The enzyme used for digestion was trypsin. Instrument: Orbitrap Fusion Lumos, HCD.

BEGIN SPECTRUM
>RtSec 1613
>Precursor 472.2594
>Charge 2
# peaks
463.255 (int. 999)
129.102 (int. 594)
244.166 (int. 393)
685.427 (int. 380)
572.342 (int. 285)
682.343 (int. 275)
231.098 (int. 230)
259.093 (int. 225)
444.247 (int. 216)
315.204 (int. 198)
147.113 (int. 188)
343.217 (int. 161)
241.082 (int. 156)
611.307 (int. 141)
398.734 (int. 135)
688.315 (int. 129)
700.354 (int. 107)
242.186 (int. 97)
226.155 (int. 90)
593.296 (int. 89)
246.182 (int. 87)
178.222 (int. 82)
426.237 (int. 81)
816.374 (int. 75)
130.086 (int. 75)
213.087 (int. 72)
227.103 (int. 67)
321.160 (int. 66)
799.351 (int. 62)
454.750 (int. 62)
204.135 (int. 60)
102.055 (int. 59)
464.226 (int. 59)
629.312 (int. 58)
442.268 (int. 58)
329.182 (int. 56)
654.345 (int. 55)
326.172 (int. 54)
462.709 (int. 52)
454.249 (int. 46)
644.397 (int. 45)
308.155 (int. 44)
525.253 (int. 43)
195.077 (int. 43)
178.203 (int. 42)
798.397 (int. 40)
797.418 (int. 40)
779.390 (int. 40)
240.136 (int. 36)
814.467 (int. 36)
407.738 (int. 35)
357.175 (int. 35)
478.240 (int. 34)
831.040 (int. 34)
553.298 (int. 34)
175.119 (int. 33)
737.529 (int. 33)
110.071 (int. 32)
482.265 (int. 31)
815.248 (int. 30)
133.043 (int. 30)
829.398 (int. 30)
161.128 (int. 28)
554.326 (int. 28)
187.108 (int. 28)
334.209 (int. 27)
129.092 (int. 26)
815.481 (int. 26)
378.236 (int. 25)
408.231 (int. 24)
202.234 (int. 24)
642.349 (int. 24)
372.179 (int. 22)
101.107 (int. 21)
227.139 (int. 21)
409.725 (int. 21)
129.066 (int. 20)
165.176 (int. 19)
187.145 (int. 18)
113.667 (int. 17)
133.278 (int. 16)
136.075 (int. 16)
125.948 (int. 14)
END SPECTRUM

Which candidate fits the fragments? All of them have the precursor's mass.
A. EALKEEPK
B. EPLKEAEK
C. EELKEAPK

Candidate C: EELKEAPK. Matches (b and y ions) = 7 for A, 5 for B and 13 for C.

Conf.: high
Interpreted peaks: 101.107 immonium K, 102.055 a1, 129.102 y1-H2O, 130.086 y1-NH3, 147.113 y1, 226.155 y2-H2O, 227.139 y2-NH3, 231.098 a2, 241.082 b2-H2O, 242.186 internal-LK, 244.166 y2, 259.093 b2, 315.204 y3, 329.182 internal-KEA, 334.209 y6-H2O²⁺, 343.217 y6²⁺, 372.179 b3, 398.734 y7-H2O²⁺, 407.738 y7²⁺, 426.237 y4-H2O, 442.268 internal-LKEA, 444.247 y4, 463.255 precursor-H2O²⁺, 482.265 b4-H2O, 554.326 y5-H2O, 572.342 y5, 611.307 b5-H2O, 629.312 b5, 682.343 b6-H2O, 685.427 y6, 700.354 b6, 779.390 b7-H2O, 814.467 y7